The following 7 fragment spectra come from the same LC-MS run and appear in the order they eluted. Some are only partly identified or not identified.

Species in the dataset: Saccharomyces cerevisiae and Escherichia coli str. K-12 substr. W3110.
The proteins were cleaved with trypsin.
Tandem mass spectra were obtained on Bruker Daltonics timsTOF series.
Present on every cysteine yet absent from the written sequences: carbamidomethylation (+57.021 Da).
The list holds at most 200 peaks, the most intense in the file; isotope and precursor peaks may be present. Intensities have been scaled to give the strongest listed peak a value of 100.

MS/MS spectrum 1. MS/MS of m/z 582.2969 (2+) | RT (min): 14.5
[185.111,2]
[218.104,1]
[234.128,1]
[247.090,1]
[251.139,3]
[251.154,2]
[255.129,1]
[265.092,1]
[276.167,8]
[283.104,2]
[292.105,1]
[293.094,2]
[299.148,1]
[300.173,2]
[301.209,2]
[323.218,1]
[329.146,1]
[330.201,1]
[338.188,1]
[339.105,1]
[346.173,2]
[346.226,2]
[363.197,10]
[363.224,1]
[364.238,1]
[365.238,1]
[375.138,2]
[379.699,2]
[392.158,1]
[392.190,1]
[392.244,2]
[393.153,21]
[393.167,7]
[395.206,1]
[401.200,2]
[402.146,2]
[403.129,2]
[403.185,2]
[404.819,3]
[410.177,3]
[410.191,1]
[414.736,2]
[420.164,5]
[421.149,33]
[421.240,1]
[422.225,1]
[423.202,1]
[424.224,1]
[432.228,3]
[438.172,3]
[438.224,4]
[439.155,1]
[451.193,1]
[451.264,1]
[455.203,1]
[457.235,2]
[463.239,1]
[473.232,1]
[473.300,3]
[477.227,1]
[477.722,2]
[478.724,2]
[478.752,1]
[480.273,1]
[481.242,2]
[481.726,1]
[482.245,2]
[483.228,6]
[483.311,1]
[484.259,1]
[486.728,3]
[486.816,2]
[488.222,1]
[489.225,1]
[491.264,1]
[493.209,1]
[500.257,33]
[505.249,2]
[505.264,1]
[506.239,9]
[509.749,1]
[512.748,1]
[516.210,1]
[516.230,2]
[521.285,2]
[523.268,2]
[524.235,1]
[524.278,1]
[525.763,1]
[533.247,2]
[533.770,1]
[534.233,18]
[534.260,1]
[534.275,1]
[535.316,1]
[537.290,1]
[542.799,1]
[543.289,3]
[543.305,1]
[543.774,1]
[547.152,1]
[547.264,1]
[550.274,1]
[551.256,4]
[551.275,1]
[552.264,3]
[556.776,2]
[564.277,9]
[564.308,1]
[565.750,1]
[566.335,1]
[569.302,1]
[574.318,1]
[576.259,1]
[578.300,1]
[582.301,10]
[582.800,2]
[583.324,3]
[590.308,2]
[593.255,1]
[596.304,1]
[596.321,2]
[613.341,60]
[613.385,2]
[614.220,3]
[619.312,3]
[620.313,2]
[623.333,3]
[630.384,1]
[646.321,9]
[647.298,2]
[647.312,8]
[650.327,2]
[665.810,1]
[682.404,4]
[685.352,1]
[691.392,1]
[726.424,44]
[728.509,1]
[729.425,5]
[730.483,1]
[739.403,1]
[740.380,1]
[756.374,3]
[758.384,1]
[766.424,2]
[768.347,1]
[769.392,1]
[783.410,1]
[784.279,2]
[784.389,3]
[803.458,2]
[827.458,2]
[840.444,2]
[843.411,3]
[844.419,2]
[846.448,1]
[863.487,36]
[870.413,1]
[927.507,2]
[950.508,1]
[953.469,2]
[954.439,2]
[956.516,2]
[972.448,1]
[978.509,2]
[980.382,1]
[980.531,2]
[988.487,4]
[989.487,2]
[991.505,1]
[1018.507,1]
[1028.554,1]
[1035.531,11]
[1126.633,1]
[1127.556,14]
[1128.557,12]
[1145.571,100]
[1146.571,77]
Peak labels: 276.167 = y2+, 363.197 = y3+, 500.257 = y4+, 613.341 = y5+, 726.424 = y6+, 863.487 = y7+, 978.509 = y8+, 1035.531 = y9+, 438.172 = b4+, 551.256 = b5+, 401.200 = b7++, 346.173 = y3-NH3+, 482.245 = y4-H2O+, 483.228 = y4-NH3+, 481.242 = y8-NH3++, 1018.507 = y9-NH3+, 283.104 = b3-H2O+, 420.164 = b4-H2O+, 421.149 = b4-NH3+, 533.247 = b5-H2O+, 534.233 = b5-NH3+, 647.312 = b6-NH3+, 870.413 = b8-H2O+, 972.448 = b9-NH3+, 486.728 = b9-NH3++, 410.177 = a4+, 582.301 = precursor++, 451.264 = LLHS internal, 582.800 = precursor++ isotope
Match: QGDHLLHSTR, 99%
Error: -4.4 ppm | Matched intensity: 40% | Cleavages seen: 8 of 9 | Termini: one end was not made by the enzyme

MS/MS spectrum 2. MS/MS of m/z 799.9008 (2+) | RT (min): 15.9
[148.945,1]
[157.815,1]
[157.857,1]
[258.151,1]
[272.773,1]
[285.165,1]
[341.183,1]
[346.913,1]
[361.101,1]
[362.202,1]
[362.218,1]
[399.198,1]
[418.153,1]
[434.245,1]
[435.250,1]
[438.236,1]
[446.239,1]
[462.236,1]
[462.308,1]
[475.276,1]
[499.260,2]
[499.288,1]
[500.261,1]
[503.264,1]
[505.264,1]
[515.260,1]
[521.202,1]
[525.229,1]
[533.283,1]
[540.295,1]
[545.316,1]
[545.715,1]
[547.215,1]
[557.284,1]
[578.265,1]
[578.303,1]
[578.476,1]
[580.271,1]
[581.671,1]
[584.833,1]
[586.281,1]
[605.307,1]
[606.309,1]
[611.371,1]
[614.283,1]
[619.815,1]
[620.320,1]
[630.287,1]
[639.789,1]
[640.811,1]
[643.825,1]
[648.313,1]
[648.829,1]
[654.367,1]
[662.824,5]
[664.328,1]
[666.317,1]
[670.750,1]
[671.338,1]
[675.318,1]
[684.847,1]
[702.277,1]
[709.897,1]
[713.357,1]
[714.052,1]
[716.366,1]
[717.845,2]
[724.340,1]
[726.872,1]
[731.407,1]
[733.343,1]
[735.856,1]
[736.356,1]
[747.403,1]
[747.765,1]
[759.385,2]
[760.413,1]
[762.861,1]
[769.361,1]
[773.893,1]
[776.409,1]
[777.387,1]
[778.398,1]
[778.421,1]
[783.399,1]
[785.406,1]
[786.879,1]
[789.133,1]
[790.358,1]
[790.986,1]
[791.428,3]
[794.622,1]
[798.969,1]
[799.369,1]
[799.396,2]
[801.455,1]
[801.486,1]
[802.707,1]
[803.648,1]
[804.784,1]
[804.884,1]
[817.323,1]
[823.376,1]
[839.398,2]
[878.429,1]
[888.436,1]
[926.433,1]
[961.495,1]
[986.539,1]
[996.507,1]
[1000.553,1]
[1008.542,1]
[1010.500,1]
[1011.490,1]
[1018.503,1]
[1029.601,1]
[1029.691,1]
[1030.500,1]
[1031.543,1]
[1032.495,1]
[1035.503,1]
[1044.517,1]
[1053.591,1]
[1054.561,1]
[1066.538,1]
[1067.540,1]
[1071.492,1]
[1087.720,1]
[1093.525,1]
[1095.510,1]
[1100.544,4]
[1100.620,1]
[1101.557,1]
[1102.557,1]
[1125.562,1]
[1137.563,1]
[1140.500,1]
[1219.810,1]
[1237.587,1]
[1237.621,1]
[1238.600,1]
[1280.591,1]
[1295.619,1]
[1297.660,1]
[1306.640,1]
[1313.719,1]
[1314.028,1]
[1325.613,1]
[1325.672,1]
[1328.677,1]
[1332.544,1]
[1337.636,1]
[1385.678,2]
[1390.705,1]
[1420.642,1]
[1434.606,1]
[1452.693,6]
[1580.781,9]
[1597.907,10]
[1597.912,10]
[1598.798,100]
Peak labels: 362.202 = y3+, 499.260 = y4+, 614.283 = y5+, 839.398 = y7+, 1066.538 = y9+, 1137.563 = y10+, 1385.678 = y12+, 462.236 = b5+, 760.413 = b8+, 1100.544 = b11+, 662.824 = b13++, 1452.693 = b14+, 724.340 = y6-H2O+, 515.260 = b6-H2O+, 717.845 = b14-H2O++, 1598.798 = precursor+, 500.261 = y4+ isotope, 1067.540 = y9+ isotope, 1101.557 = b11+ isotope, 1102.557 = b11+ 2nd isotope
Match: GGVTFAARPQDHSQK, 90%
Error: -5.7 ppm | Matched intensity: 58% | Cleavages seen: 9 of 14 | Termini: one end was not made by the enzyme

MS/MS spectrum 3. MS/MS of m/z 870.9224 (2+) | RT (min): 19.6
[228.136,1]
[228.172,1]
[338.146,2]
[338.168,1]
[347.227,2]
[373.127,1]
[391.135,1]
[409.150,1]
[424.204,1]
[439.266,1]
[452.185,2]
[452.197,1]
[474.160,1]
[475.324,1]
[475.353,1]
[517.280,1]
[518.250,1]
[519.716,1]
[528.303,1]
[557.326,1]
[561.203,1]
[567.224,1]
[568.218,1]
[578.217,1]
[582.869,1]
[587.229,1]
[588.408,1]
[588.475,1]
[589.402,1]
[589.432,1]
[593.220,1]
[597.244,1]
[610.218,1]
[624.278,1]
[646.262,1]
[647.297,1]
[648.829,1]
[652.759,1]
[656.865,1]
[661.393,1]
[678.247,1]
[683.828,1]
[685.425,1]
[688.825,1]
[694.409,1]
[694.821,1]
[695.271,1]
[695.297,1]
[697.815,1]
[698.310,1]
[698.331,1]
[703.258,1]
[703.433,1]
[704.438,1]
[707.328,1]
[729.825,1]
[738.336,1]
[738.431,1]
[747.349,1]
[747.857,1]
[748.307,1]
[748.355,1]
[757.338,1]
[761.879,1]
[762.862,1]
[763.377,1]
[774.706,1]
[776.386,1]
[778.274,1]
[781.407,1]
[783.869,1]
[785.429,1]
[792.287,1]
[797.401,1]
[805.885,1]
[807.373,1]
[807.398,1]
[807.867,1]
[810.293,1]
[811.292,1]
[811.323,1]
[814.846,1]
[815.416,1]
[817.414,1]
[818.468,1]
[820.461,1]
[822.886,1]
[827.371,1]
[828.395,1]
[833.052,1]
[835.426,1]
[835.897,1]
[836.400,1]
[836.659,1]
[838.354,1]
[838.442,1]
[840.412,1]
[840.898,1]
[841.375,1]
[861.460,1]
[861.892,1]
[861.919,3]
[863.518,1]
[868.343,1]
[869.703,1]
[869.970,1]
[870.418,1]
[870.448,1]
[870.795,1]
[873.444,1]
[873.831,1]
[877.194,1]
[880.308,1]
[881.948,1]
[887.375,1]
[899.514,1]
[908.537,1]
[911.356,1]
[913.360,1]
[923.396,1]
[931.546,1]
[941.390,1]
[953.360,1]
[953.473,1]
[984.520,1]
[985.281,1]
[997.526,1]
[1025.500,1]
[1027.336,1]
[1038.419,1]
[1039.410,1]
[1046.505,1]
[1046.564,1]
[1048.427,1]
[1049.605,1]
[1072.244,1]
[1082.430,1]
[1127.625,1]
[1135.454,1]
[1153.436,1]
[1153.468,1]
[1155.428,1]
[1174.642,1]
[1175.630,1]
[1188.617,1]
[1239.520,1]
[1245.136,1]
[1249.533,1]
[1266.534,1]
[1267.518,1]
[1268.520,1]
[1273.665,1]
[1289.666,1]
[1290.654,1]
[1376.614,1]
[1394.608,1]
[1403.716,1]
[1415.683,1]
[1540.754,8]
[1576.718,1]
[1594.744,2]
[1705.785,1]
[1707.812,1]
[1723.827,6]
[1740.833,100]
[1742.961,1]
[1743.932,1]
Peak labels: 347.227 = y3+, 475.324 = y4+, 588.408 = y5+, 703.433 = y6+, 818.468 = y7+, 931.546 = y8+, 1046.564 = y9+, 1174.642 = y11+, 1289.666 = y12+, 1403.716 = y13+, 1540.754 = y14+, 338.146 = b3+, 452.185 = b4+, 567.224 = b5+, 695.271 = b7+, 810.293 = b8+, 923.396 = b9+, 1038.419 = b10+, 519.716 = b10++, 1153.436 = b11+, 1266.534 = b12+, 1394.608 = b13+, 697.815 = b13++, 747.349 = b14++, 1594.744 = b15+, 685.425 = y6-H2O+, 761.879 = y14-H2O++, 678.247 = b7-NH3+, 792.287 = b8-H2O+, 568.218 = b11-H2O++, 1376.614 = b13-H2O+, 738.336 = b14-H2O++, 1576.718 = b15-H2O+, 861.919 = precursor-H2O++, 1740.833 = precursor+, 698.310 = b13++ isotope, 704.438 = y6+ isotope, 747.857 = b14++ isotope, 748.355 = b14++ 2nd isotope
Match: AEHNDGADIDDLKVTK, 90%
Error: -1.4 ppm | Matched intensity: 75% | Cleavages seen: 13 of 15 | Termini: one end was not made by the enzyme

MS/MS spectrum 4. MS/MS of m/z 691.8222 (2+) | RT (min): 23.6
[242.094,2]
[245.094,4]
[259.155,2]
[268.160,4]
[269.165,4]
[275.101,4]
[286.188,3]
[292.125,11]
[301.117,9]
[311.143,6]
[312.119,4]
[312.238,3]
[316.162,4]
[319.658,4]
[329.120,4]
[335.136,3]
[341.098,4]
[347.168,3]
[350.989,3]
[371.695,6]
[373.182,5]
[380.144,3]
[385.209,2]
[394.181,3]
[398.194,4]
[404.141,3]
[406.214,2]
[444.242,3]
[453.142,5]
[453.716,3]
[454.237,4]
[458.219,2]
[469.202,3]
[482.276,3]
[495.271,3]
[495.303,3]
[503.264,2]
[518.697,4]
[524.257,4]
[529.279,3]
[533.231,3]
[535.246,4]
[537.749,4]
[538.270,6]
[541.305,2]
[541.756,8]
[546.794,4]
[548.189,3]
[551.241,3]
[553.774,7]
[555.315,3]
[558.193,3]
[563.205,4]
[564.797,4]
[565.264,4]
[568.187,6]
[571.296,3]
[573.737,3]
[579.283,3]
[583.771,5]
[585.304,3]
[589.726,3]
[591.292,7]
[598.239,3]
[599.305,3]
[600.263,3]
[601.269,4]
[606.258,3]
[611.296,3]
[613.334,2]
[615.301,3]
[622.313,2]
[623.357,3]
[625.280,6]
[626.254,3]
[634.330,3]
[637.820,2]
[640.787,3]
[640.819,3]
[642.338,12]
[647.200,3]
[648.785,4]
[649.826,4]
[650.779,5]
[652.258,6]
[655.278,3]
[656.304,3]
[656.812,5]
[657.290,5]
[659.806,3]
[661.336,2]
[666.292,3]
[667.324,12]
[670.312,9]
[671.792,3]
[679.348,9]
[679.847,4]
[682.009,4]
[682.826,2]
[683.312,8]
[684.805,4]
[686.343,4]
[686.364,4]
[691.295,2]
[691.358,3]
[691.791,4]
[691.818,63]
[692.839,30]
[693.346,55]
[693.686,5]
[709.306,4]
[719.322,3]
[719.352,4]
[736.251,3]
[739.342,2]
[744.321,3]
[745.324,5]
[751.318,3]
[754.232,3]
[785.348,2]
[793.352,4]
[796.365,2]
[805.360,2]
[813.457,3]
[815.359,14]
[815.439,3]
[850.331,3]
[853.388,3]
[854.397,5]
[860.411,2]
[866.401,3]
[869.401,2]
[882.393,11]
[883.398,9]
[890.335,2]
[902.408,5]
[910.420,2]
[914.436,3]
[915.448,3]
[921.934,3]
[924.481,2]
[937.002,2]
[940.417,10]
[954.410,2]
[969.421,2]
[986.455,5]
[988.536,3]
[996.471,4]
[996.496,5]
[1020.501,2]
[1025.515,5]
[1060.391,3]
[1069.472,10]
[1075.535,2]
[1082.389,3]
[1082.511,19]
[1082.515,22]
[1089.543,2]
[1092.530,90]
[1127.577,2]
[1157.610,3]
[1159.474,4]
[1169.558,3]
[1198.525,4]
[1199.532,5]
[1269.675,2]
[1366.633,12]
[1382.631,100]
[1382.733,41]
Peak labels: 657.290 = y5+, 744.321 = y6+, 815.359 = y7+, 1082.515 = y10+, 541.756 = y10++, 301.117 = b3+, 469.202 = b5+, 551.241 = b6-NH3+, 709.306 = b8-NH3+, 691.818 = precursor++, 1382.631 = precursor+
Match: NDAPAVASTDYMK, 55%

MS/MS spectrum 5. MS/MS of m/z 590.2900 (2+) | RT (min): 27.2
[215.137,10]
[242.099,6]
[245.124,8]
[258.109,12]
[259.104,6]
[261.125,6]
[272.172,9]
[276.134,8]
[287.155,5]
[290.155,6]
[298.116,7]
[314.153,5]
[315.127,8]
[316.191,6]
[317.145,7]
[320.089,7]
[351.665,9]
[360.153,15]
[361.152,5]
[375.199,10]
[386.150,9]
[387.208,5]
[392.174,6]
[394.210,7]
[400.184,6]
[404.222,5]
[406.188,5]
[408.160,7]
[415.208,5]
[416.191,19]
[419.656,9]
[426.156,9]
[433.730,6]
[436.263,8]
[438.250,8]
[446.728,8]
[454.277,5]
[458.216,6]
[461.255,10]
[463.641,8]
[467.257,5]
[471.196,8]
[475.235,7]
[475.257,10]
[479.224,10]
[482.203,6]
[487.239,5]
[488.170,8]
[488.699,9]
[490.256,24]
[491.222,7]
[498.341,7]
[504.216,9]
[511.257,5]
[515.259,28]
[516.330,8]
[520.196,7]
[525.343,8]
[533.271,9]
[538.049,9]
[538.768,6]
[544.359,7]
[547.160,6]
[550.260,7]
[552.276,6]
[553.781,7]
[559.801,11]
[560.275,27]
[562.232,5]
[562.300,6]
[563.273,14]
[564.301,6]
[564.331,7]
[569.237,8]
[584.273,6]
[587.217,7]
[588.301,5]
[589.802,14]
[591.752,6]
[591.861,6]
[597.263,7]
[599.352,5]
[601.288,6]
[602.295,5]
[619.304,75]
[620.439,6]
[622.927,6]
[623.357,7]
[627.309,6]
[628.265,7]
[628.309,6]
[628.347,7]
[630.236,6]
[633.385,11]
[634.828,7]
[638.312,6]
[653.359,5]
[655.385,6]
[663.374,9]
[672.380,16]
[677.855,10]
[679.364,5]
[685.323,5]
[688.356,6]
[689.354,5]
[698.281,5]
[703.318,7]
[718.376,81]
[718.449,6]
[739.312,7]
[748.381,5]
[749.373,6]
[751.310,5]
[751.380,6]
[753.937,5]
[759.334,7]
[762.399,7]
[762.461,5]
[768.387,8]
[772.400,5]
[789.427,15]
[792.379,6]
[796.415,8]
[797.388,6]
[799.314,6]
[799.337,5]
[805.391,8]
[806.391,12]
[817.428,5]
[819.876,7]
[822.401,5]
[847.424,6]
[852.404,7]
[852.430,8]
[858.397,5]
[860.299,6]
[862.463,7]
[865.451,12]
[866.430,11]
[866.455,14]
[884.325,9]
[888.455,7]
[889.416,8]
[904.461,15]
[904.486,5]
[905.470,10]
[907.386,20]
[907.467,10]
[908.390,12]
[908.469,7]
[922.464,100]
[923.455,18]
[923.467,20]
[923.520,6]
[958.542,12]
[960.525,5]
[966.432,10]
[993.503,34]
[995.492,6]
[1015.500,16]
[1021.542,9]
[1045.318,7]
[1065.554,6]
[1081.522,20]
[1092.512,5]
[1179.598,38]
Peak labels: 490.256 = y4+, 619.304 = y5+, 718.376 = y6+, 865.451 = y7+, 922.464 = y8+, 993.503 = y9+, 258.109 = b3+, 315.127 = b4+, 360.153 = y3-NH3+, 601.288 = y5-H2O+, 847.424 = y7-H2O+, 904.461 = y8-H2O+, 276.134 = AGF internal, 905.470 = y8-H2O+ isotope, 923.467 = y8+ isotope
Match: GEAGFVELSDR, 90%
Error: +7.4 ppm | Matched intensity: 26% | Cleavages seen: 6 of 10 | Termini: one end was not made by the enzyme

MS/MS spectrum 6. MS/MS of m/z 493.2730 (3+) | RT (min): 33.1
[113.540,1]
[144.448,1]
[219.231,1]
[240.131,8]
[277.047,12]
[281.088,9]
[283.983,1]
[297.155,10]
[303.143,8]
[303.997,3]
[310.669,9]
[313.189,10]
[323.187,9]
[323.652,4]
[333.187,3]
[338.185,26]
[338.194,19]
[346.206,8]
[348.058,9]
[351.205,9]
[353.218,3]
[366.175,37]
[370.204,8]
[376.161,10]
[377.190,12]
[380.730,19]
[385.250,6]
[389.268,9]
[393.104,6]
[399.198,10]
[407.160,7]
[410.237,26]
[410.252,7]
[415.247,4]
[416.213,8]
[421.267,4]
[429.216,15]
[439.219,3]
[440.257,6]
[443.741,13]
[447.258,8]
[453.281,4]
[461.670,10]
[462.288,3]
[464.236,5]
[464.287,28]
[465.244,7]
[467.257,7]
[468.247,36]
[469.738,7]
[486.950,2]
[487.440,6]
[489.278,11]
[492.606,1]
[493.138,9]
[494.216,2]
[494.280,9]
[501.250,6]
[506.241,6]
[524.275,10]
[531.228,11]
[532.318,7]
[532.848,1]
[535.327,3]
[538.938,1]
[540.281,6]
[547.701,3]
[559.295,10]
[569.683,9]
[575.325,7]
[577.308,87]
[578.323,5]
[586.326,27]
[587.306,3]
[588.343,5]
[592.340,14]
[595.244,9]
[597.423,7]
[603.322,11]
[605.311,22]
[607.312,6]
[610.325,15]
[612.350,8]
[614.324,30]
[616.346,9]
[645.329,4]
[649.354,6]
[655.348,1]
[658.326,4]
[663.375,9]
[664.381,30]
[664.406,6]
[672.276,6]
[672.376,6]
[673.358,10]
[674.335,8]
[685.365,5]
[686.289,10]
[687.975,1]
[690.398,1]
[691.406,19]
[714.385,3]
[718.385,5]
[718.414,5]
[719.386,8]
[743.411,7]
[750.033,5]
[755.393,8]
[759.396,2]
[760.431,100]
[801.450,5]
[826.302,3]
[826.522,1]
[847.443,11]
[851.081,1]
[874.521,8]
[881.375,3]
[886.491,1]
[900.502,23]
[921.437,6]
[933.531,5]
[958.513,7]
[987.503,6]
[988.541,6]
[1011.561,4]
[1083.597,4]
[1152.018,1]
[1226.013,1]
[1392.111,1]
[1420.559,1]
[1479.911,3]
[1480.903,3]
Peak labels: 351.205 = y3+, 464.287 = y4+, 592.340 = y5+, 663.375 = y6+, 760.431 = y7+, 240.131 = b3+, 353.218 = b4+, 468.247 = b5+, 605.311 = b6+, 718.385 = b7+, 886.491 = b9+, 443.741 = b9++, 447.258 = y4-NH3+, 575.325 = y5-NH3+, 743.411 = y7-NH3+, 577.308 = a6+, 297.155 = PAQ internal, 366.175 = IDH internal, 410.237 = IPAQ internal, 465.244 = VIDH internal, 467.257 = PAQIG internal, 614.324 = PAQIGF internal
Match: GT[Dehydrated]VIDHIPAQIGFK, 65% / GTVID[Dehydrated]HIPAQIGFK, 20%

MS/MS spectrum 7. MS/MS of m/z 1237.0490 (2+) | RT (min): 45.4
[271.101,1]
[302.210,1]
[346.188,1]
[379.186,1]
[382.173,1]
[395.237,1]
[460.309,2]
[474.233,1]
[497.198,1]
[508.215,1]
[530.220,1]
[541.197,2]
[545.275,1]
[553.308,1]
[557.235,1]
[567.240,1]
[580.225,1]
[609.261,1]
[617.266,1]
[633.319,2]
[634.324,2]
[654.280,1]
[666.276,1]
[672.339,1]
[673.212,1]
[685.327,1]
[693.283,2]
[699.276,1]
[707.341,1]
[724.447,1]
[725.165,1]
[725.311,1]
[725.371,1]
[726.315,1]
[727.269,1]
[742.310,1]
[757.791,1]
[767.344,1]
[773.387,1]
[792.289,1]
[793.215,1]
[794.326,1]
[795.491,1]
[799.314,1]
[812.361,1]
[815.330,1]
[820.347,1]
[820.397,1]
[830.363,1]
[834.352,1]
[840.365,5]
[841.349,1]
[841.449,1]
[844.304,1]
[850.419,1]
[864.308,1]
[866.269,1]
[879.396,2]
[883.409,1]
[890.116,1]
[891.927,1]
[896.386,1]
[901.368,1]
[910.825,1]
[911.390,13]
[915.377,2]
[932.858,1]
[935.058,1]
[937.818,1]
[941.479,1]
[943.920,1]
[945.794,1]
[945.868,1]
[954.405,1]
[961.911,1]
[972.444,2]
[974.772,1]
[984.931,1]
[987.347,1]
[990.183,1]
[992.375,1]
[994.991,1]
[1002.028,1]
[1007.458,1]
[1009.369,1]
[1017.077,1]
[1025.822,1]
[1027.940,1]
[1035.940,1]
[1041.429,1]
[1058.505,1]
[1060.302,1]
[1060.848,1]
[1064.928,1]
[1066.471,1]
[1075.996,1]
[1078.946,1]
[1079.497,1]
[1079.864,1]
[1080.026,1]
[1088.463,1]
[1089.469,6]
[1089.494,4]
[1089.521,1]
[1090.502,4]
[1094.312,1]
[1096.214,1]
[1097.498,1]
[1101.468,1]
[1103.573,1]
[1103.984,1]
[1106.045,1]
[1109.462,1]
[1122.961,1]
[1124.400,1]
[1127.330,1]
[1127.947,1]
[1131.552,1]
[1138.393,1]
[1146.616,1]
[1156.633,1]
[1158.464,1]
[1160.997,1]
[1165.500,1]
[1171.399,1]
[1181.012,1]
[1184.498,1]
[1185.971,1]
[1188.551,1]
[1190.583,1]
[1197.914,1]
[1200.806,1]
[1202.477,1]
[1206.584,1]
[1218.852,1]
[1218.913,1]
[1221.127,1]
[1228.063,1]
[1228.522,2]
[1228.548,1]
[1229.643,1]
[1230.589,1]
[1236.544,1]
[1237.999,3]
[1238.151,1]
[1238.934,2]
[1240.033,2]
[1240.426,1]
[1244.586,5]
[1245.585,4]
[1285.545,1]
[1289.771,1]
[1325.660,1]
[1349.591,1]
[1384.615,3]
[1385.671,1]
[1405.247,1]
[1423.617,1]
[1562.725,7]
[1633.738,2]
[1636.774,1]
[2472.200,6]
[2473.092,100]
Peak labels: 1089.494 = y10+, 1188.551 = y11+, 1562.725 = y15+, 1633.738 = y16+, 972.444 = y18++, 530.220 = b4+, 693.283 = b5+, 840.365 = b6+, 911.390 = b7+, 1228.522 = b10+, 1285.545 = b11+, 1384.615 = b12+, 1078.946 = y20-NH3++, 812.361 = a6+, 1228.063 = precursor-H2O++, 1228.548 = precursor-NH3++, 2473.092 = precursor+, 382.173 = YFA internal, 474.233 = PGYGV internal, 497.198 = DYFA internal, 1090.502 = y10+ isotope
Match: LWDDYFAPGYGVPNDEGMEAVK, 90%
Error: -4.4 ppm | Matched intensity: 55% | Cleavages seen: 7 of 21 | Termini: one end was not made by the enzyme